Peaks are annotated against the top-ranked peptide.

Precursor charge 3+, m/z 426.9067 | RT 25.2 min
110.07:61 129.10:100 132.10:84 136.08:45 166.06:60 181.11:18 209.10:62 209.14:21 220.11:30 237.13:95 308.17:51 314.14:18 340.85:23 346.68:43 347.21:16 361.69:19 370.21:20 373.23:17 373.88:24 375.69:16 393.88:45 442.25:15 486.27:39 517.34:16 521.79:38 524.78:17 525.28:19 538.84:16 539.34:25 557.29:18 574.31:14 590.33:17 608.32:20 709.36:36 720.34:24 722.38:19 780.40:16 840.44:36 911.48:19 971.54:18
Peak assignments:
b2 237.13
y1 132.10
immonium H 110.07
b3 308.17
y10^3 393.88
y8^2 486.27
y9^2 521.79
a2 209.14
y8 971.54
y10^2 590.33
y6^2 373.23
b10^2 574.31
Peptide matches:
1. VHAPEDKKEIL (0.99)
PTMs: none
Calculated monoisotopic mass: 1277.6980 Da
Cleavages seen: 5 of 10
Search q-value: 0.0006
Observed mass: 1277.698 Da

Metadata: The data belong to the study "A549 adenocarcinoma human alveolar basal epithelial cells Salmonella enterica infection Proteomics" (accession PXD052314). Organisms in this study: Escherichia coli and Homo sapiens. Conditions of this sample: strain: A549; material: cells. The peptides were analyzed without enzymatic digestion. Instrument used: Orbitrap Exploris 480. Fragmentation used: HCD.